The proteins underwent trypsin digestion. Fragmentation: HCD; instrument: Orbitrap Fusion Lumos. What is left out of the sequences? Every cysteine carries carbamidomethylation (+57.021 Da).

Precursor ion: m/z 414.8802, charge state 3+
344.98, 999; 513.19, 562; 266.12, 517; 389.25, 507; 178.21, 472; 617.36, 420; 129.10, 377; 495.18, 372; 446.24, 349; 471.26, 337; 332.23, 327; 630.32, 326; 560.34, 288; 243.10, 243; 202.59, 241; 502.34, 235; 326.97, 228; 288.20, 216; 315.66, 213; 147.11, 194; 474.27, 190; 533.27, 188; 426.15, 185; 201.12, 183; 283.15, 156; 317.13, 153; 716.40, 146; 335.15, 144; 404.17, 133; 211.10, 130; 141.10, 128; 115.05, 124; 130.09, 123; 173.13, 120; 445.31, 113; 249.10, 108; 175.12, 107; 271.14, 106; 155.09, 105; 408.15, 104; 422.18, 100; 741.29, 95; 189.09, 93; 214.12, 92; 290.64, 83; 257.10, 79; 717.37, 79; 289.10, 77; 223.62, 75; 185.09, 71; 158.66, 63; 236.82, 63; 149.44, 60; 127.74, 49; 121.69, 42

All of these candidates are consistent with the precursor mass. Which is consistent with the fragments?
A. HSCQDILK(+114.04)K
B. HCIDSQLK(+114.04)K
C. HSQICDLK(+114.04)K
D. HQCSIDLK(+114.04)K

D, i.e. HQCSIDLK(+114.04)K. The number of matched b and y ions is 6 for A, 4 for B, 5 for C and 9 for D.

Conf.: 99%
Annotation: y1-H2O at 129.10 | y1-NH3 at 130.09 | y1 at 147.11 | b2-NH3 at 249.10 | b4 2+ at 257.10 | b2 at 266.12 | y2 at 389.25 | b3-H2O at 408.15 | b3 at 426.15 | internal DLK(+114.04) at 471.26 | b4-H2O at 495.18 | y3 at 502.34 | b4 at 513.19 | y4 at 617.36 | b6 at 741.29